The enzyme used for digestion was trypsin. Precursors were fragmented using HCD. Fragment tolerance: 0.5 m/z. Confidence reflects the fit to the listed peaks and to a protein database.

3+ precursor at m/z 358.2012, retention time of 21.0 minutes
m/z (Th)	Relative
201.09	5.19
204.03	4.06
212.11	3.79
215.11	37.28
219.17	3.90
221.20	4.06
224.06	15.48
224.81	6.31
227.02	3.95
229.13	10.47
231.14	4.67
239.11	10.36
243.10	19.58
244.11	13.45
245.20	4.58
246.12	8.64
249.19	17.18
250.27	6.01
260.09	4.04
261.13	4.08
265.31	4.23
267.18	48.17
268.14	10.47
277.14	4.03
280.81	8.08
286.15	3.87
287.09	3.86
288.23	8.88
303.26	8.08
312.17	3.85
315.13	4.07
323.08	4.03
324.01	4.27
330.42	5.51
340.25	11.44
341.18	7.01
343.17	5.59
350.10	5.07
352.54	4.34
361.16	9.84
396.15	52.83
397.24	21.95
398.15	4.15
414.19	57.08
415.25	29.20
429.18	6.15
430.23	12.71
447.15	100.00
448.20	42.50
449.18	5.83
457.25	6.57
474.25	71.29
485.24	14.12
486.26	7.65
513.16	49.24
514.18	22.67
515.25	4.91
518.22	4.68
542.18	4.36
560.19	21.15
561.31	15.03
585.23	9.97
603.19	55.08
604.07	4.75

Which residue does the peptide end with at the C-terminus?
Arginine, i.e. R.

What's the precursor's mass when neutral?
1071.582 Da = 3 × (m/z − 1.00728).

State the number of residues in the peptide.
It has 9 residues.

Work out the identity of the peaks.
224.06 -> y4++ | 239.11 -> a2 | 267.18 -> b2 | 280.81 -> y5++ | 303.26 -> y2 | 396.15 -> b3-H2O | 414.19 -> b3 | 447.15 -> y4 | 513.16 -> b4 | 514.18 -> b4 13C | 560.19 -> y5

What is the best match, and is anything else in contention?
* HEFVLSGKR | fairly high, 95%